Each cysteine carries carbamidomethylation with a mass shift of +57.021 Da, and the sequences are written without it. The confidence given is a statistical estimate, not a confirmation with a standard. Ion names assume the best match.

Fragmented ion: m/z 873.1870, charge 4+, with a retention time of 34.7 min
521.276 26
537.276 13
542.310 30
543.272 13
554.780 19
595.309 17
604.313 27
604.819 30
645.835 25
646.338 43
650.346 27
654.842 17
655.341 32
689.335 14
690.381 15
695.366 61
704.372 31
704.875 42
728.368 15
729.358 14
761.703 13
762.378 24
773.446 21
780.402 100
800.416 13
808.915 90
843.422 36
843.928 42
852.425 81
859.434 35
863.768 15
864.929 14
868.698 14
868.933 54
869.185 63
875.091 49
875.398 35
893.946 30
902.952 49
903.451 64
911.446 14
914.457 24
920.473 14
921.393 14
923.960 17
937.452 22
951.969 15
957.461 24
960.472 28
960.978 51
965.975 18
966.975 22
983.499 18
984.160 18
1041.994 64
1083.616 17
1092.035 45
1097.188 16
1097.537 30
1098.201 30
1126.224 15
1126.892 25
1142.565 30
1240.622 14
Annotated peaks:
773.446 y6+
1083.616 y9+ +PNV
542.310 y9++
650.346 y11++ +TD
780.402 y13++ +PY
808.915 y14++ +G
852.425 y15++ +S
902.952 y16++ +T
960.472 y17++ +D
1041.994 y18++ +Y
761.703 y20+++ +TV
859.434 y23+++ +PPV
1126.224 y31+++
543.272 b6+
800.416 b8+ +EK
914.457 b9+ +N
554.780 b11++ +PP
604.313 b12++ +V
654.842 b13++ +T
704.372 b14++ +V
843.422 b16++ +YD
893.946 b17++ +T
937.452 b18++ +S
965.975 b19++ +G
843.928 y15-NH3++
951.969 y17-NH3++
595.309 b12-H2O++
645.835 b13-H2O++
646.338 b13-NH3++
695.366 b14-H2O++
957.461 b19-NH3++
868.698 p-H2O++++
868.933 p-NH3++++
604.819 b12++ M+1
704.875 b14++ M+1
869.185 p-NH3++++ M+1
903.451 y16++ M+1
960.978 y17++ M+1
ID: LSN(deam)GGIEKNPPVTVYDTSGPYTDPNVEIDIRK - highly likely, 85%
Molecular formula: C153H241N39O54
Calculated monoisotopic mass: 3488.7311 Da
Cleavages seen: 16 of 31
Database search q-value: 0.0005
Precursor neutral mass: 3488.719 Da

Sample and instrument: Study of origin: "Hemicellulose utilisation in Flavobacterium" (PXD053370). Sample species: Flavobacterium sp. F52. Sample conditions: strain: DSM2064 (UW101); material: whole cells; medium: minimal A medium with glucose. Enzymatic digestion was performed using trypsin. Measured on Orbitrap Fusion.